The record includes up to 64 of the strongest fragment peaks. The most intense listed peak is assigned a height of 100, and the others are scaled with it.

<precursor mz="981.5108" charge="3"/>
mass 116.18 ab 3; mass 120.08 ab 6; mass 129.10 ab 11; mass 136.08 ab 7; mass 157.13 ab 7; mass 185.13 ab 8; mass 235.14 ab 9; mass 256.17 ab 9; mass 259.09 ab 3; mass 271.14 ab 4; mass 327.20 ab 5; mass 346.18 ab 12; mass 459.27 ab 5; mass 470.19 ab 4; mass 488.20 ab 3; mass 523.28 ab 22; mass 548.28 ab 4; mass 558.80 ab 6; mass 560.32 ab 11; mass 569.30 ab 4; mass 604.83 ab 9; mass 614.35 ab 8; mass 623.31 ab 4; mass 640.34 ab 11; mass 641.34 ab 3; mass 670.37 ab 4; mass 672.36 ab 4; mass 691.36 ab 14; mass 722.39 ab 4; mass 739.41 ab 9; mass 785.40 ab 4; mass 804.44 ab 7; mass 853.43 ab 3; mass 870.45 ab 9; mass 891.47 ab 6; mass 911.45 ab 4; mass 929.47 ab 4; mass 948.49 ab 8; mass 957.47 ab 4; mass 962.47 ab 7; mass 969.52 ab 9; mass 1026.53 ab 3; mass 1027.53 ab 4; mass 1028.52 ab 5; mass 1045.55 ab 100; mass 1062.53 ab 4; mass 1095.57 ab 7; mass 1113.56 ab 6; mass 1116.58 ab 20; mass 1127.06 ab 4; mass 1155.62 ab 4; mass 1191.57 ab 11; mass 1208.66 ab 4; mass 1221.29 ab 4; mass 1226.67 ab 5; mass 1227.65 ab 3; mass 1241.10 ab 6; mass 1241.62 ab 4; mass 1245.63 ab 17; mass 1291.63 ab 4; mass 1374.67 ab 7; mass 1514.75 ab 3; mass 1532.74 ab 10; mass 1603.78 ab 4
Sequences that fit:
* AIAAGANAVMVGSLLAGTEEAPGSLMTINGR | high, 99%
Modifications: none; Calculated mass: 2941.5001 Da; Error: +3.5 ppm; Explained intensity: 69%; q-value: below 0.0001; Protein match: Inosine-5'-monophosphate dehydrogenase (guaB, Q6M0Y5); Neutral mass: 2941.511 Da; Residues the ladder does not order: A1-I2, G5-N7, G12-L14, G17-T18, N29-R31
Assigned peaks: 1045.55 = y10 | 523.28 = y10 2+ | 1116.58 = y11 | 1245.63 = y12 | 691.36 = y6 | 346.18 = y3 | 560.32 = y5 | 640.34 = b8 | 1532.74 = y15 | 739.41 = b9 | 256.17 = b3 | 870.45 = b10 | 969.52 = b11 | 948.49 = y9 | 185.13 = b2 | 157.13 = a2 | 1374.67 = y13 | 804.44 = y7 | 1095.57 = b13-H2O | 558.80 = y11 2+ | 891.47 = y8 | 1226.67 = b14 | 459.27 = y4 | 1028.52 = y10-NH3 | 327.20 = b4 | 722.39 = b9-NH3 | 271.14 = internal AAGA | 569.30 = b7 | 1603.78 = y16 | 1027.53 = y10-H2O | 259.09 = internal EE | 853.43 = b10-NH3

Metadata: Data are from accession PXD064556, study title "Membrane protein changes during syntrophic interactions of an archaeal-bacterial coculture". Species in the dataset: Nitratidesulfovibrio vulgaris str. Hildenborough and Methanococcus maripaludis S2. The sample was digested using trypsin. Spectra from Orbitrap Exploris 480, fragmentation method HCD.